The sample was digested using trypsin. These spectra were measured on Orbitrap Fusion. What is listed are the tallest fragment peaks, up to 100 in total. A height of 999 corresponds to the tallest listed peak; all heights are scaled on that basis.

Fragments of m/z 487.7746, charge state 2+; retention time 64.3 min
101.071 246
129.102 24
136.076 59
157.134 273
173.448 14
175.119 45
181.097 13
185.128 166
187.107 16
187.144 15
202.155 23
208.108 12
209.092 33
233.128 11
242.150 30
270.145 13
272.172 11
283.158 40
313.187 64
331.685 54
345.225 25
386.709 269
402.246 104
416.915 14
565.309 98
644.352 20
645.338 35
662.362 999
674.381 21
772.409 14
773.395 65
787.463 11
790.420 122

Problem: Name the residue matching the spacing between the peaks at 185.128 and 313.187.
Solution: The gap is 128.059, which matches glutamine (Q), residue mass 128.059.

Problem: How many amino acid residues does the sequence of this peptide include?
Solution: The peptide is 9 residues long.

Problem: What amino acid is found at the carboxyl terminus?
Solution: R = arginine.

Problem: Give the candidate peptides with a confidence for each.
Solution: ALQPYGGIR (confidence 99%)

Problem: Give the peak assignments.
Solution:
y1 175.119
y3 345.225
y4 402.246
y5 565.309
y5^2+ 283.158
y6 662.362
y6^2+ 331.685
y7 790.420
b2 185.128
b3 313.187
y6-NH3 645.338
y7-NH3 773.395
a2 157.134
internal-LQ 242.150
imm. Q 101.071
imm. Y 136.076

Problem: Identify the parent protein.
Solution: Formate acetyltransferase (pflB, C0CSX4, [Clostridium] asparagiforme), residues 119 to 127.

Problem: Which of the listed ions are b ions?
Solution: b2 and b3.

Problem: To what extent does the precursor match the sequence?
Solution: Theoretical m/z 487.7745; mass error +0.1 ppm.

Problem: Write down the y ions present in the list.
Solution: y1, y3, y4, y5, y6 and y7.